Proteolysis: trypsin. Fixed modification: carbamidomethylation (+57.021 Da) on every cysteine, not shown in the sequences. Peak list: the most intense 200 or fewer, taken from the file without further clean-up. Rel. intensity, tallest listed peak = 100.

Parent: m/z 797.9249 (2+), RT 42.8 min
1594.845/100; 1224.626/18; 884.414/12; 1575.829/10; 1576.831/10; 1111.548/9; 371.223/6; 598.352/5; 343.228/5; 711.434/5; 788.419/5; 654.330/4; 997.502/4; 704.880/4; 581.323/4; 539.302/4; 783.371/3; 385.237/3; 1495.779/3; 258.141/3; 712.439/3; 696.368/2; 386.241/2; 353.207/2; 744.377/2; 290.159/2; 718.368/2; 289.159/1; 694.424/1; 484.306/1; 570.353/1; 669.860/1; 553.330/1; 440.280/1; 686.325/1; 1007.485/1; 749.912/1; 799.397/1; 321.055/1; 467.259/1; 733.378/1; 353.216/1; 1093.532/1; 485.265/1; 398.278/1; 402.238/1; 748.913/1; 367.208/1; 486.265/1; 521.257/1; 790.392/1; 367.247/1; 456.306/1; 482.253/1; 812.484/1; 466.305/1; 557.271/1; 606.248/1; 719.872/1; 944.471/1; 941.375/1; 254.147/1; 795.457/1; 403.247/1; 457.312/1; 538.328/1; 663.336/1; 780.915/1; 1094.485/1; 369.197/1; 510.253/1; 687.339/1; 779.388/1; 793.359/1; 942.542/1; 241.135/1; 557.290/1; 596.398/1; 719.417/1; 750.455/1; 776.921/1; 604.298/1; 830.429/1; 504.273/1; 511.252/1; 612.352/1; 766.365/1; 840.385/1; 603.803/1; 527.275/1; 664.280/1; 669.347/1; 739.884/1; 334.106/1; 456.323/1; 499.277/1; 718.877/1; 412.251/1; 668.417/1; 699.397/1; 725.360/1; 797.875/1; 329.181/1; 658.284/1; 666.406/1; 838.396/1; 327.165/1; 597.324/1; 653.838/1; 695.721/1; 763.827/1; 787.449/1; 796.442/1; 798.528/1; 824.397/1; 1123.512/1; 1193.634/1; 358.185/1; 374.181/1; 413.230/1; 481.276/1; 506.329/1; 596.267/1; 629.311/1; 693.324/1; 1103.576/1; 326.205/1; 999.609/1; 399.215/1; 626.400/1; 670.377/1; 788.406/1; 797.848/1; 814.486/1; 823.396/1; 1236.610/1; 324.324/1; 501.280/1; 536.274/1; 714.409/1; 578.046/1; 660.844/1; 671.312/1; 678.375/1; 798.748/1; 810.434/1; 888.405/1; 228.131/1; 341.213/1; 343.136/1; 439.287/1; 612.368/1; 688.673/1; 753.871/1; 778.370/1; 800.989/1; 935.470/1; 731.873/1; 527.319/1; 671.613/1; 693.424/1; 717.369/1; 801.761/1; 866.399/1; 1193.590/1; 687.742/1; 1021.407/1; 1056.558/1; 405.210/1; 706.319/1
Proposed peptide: VSAILNITEDHLNR [0.99]
Error: -7.7 ppm
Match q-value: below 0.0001
Peaks accounted for:
258.141 → b3
289.159 → y2
329.181 → int(NIT)
353.216 → b4-18
371.223 → b4
402.238 → y3
412.251 → int(AILN)
466.305 → b5-18
484.306 → b5
539.302 → y4
570.353 → a6
581.323 → b6-17
598.352 → b6
603.803 → y10-18(2+)
604.298 → y10-17(2+)
653.838 → b12(2+)
654.330 → y5
660.844 → y11-17(2+)
669.347 → y11(2+)
693.424 → b7-18
696.368 → y12-17(2+)
704.880 → y12(2+)
711.434 → b7
712.439 → b7 M+1
739.884 → y13-17(2+)
783.371 → y6
795.457 → b8-17
812.484 → b8
866.399 → y7-18
884.414 → y7
997.502 → y8
1056.558 → b10
1093.532 → y9-18
1111.548 → y9
1193.590 → b11
1224.626 → y10
1495.779 → y13
1594.845 → precursor